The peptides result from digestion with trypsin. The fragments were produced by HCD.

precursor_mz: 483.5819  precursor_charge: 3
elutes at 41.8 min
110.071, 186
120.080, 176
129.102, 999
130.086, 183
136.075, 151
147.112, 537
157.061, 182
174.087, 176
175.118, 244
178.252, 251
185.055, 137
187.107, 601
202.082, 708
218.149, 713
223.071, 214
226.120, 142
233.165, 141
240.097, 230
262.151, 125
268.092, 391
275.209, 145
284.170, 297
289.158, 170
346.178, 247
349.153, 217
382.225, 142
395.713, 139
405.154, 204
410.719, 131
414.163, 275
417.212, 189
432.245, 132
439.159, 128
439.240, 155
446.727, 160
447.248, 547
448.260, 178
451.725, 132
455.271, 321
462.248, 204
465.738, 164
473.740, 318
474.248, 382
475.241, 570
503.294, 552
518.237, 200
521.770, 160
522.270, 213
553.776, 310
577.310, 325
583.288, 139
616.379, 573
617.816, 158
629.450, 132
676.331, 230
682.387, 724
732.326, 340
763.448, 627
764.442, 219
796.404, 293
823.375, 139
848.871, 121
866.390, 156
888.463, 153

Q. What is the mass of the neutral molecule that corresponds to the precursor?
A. 1447.724 Da, the result of (m/z minus 1.00728) times 3.

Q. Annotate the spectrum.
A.
147.112 y1 +K
284.170 y2 +H
553.776 y9^2+
617.816 y10^2+ +K
577.310 b5
289.158 b5^2+
346.178 b6^2+ +N
395.713 b7^2+ +V
583.288 b10^2+ +M(ox)ID
129.102 y1-H2O
130.086 y1-NH3
187.107 a2
462.248 prec-CH4SO^3+
110.071 imm. H

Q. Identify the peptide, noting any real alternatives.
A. DVKPHNVM(ox)IDHK
How sure: secure

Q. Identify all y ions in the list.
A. y1, y2, y9 and y10.